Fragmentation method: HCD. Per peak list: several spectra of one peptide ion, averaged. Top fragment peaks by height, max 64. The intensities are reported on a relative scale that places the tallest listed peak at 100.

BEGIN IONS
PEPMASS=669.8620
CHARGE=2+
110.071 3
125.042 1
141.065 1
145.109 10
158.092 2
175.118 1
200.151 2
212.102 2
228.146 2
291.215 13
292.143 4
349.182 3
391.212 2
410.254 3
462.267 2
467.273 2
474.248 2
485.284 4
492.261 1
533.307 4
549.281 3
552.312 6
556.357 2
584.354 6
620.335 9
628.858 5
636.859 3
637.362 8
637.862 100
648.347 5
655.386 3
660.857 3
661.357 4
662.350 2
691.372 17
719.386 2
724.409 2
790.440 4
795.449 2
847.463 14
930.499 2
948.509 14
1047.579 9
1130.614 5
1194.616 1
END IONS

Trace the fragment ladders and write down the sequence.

Precursor neutral mass is 1337.709 Da (m/z 669.8620, charge state 2+).

Start at 19.018 (water plus a proton) and follow the y series from the C-terminus:
y1 175.118: +156.100 = R
y3 349.182: +174.064 = possibly A + C, or S + S
y4 462.267: +113.085 = L/I
y5 533.307: +71.040 = A
y6 620.335: +87.028 = S
y7 691.372: +71.037 = A
y8 790.440: +99.068 = V
y9 847.463: +57.023 = G
y10 948.509: +101.046 = T
y11 1047.579: +99.070 = V
What remains between the final y ion and the whole peptide (MH+)? 291.14 = M(+15.99) with the terminal +144.10

b series, read from the N-terminus, starting from a proton (1.007):
b1 292.143: +291.136 = M(+15.99) with the terminal +144.10
b2 391.212: +99.069 = V
b3 492.261: +101.049 = T
b4 549.281: +57.020 = G
b5 648.347: +99.066 = V
b6 719.386: +71.039 = A

These steps get as far as [iTRAQ4plex]-M[Oxidation]VTGVASAL[174.064 Da]R, leaving the gaps open. I and L are not distinguished.

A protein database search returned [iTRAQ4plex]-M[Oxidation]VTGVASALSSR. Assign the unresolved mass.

SS weighs 174.064, for the gap of 174.064.
Total: 1337.709 Da calculated, 1337.709 Da from the precursor.

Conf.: secure
Fragment annotation:
175.118,y1
349.182,y3
462.267,y4
533.307,y5
620.335,y6
691.372,y7
790.440,y8
847.463,y9
948.509,y10
1047.579,y11
292.143,b1
391.212,b2
492.261,b3
549.281,b4
648.347,b5
719.386,b6
158.092,y1-NH3
930.499,y10-H2O
474.248,b3-H2O
485.284,b4-CH4SO
584.354,b5-CH4SO
655.386,b6-CH4SO
637.862,precursor-CH4SO^2+
660.857,precursor-H2O^2+
145.109,tag ion
661.357,precursor-H2O^2+ iso1